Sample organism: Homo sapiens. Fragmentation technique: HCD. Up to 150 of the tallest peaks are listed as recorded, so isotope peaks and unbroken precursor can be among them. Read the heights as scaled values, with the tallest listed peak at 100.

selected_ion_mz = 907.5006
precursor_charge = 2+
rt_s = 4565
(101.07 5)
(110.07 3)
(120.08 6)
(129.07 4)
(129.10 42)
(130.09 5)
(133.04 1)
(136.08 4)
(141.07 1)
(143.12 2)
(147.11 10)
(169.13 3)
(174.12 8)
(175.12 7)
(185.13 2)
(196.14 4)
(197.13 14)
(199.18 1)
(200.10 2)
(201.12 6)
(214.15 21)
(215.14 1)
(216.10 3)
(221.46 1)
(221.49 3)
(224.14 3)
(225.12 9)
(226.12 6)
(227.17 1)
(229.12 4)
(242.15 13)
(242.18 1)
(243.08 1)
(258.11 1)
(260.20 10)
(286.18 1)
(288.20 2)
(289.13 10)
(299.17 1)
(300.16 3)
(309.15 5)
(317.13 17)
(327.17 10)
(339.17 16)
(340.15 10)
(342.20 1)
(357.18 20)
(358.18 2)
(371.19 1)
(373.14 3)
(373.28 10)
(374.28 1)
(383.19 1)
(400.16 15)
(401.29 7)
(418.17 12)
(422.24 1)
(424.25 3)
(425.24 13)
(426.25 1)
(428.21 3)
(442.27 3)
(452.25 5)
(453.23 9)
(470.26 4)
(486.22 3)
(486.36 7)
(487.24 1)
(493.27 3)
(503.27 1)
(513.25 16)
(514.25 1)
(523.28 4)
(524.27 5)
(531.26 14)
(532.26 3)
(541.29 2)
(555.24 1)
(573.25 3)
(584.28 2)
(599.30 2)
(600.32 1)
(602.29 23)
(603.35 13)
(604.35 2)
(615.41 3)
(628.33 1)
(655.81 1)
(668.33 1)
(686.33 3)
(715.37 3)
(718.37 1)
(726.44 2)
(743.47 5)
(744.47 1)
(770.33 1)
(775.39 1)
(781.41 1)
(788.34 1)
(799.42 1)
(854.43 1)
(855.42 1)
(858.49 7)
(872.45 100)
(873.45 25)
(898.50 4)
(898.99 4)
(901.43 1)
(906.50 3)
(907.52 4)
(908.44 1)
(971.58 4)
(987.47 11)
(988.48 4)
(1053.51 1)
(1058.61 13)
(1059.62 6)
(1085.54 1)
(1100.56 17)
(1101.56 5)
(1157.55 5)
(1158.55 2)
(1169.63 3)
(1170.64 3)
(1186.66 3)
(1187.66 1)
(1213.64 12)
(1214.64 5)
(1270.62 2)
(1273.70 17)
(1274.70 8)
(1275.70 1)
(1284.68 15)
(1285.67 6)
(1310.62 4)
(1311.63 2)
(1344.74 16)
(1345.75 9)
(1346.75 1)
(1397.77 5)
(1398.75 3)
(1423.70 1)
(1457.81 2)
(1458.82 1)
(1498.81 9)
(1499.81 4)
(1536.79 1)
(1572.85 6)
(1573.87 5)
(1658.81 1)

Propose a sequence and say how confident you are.
QLDIASQSLDQEILLK
Probability correct: 99%

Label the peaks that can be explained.
a1 (101.07), y1-H2O (129.10), y1-NH3 (130.09), y1 (147.11), a2 (214.15), b2-H2O (224.14), b2-NH3 (225.12), b2 (242.15), y2 (260.20), internal-DIA (300.16), b3-H2O (339.17), b3-NH3 (340.15), internal-LDI (342.20), b3 (357.18), b3 13C (358.18), internal-QEI (371.19), internal-DQE (373.14), y3 (373.28), y3 13C (374.28), a4 (442.27), b4-H2O (452.25), b4-NH3 (453.23), b4 (470.26), y4 (486.36), b5-H2O (523.28), b5-NH3 (524.27), b5 (541.29), y5 (615.41), b6 (628.33), y6-NH3 (726.44), y6 (743.47), y6 13C (744.47), y7 (858.49), prec-H2O²⁺ (898.50), y8 (971.58), b10-H2O (1053.51), y9 (1058.61), y9 13C (1059.62), y10-NH3 (1169.63), y10-NH3 13C (1170.64), y10 (1186.66), y10 13C (1187.66), y11 (1273.70), y11 13C (1274.70), y11 13C2 (1275.70), b12-H2O (1310.62), b12-H2O 13C (1311.63), y12 (1344.74), y12 13C (1345.75), y12 13C2 (1346.75), b13-H2O (1423.70), y13 (1457.81), y13 13C (1458.82), b14-H2O (1536.79), y14 (1572.85)

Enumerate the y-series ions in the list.
y1, y2, y3, y4, y5, y6, y7, y8, y9, y10, y11, y12, y13 and y14.

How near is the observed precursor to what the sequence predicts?
By calculation the m/z is 907.4989, which means an error of +1.8 ppm.